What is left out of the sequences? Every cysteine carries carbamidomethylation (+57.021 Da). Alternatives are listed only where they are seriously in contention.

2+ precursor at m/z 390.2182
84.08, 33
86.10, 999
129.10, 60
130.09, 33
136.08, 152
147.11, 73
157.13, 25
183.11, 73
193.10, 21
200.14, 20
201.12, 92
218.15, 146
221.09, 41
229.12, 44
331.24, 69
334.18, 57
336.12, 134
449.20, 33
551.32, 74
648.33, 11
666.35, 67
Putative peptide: LDGYLAK
Match probability: 99%
PTMs: none
Molecular formula: C36H58N8O11
Intensity explained: 96%
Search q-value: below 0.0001
Species: Gibberella zeae
Precursor neutral mass: 778.422 Da
Explained peaks: immonium K-NH3 84.08 | immonium L/I 86.10 | y(1)-H2O 129.10 | y(1)-NH3 130.09 | immonium Y 136.08 | y(1) 147.11 | int. GY-CO 193.10 | y(2)-H2O 200.14 | a(2) 201.12 | y(2) 218.15 | int. GY 221.09 | b(2) 229.12 | y(3) 331.24 | int. GYL 334.18 | int. DGY 336.12 | b(4) 449.20 | y(5) 551.32 | y(6)-H2O 648.33 | y(6) 666.35

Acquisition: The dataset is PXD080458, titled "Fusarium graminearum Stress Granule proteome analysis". Species sampled: Fusarium graminearum. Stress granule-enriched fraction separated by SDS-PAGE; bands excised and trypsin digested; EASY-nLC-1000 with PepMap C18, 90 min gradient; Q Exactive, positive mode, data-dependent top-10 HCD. Conditions of this sample: extract: stress granule-enriched fraction. The proteins were cleaved with trypsin. Instrument = Q Exactive.